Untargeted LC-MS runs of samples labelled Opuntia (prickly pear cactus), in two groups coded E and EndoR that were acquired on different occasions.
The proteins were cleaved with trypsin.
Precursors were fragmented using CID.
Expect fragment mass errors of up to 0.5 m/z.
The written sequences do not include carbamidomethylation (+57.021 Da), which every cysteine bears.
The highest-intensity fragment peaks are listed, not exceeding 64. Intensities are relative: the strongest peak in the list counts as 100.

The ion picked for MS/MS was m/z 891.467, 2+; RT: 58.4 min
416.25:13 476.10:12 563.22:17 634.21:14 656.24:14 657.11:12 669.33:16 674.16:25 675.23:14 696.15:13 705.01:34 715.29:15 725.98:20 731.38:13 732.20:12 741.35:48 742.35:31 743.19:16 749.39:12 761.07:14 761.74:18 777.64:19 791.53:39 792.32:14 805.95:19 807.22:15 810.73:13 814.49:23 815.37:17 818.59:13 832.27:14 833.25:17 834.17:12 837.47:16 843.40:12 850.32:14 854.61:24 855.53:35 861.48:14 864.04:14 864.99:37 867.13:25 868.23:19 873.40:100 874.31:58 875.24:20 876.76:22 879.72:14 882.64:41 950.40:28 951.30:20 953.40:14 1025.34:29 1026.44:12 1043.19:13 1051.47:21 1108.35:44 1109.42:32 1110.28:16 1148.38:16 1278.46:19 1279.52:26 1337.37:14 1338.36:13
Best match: SGM[Oxidation]VLGLGTGSTAAFAVAR
Estimated confidence: 0.99
Chemical formula: C76H128N22O25S; Matched intensity: 28%; Bonds covered: 8 of 18; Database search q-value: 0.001; Residues whose order the peaks leave open: S1-L5, G6-L7, G10-T12, A16-R19
Assigned peaks:
| m/z | ion |
|---|---|
| 416.25 | y4 |
| 476.10 | a5 |
| 563.22 | y5 |
| 634.21 | y6 |
| 656.24 | b7-H2O |
| 674.16 | b7 |
| 675.23 | b7+i |
| 705.01 | y7 |
| 731.38 | b8 |
| 832.27 | b9 |
| 882.64 | precursor-H2O^2 |
| 950.40 | y10 |
| 951.30 | y10+i |
| 1051.47 | y11 |
| 1108.35 | y12 |
| 1109.42 | y12+i |
| 1148.38 | b13 |
| 1278.46 | y14 |